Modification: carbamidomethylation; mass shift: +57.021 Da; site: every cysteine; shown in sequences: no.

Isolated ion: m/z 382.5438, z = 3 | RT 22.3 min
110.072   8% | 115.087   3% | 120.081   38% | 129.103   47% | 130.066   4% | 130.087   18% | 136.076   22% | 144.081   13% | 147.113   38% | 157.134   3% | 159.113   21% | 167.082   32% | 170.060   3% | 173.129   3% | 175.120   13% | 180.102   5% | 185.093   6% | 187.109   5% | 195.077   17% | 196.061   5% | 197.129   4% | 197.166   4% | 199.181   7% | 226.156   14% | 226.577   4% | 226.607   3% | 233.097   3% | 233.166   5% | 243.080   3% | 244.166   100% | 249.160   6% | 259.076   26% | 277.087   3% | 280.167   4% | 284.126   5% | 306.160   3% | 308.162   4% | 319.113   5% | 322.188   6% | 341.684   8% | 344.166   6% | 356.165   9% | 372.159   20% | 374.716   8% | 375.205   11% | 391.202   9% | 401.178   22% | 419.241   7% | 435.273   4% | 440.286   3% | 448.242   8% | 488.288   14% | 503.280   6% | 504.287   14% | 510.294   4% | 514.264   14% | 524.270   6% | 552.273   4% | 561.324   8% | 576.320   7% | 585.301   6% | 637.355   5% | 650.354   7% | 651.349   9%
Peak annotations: y1+ +K = 147.11, y4+ +DSV = 448.24, y5+ +L = 561.32, b3+ +RED = 401.18, b4+ +L = 514.26, b5+ +A = 585.30, y1-H2O+ = 129.10, y1-NH3+ = 130.09
Likeliest peptide: REDLALDSVK
Assignment confidence: 98%
Elemental formula: C48H84N14O18
Calculated monoisotopic mass: 1144.6088 Da
Error: +0.7 ppm
Intensity explained: 22%
Order taken from the database: R1-D3, D7-V9

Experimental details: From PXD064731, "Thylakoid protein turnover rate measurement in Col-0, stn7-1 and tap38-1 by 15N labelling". Origin (species): Arabidopsis thaliana. Sample conditions: strain: Col-0; genotype: wild type; treatment: 15N metabolic labelling. The peptides result from digestion with trypsin. Fragmentation: HCD; instrument: Orbitrap Exploris 240.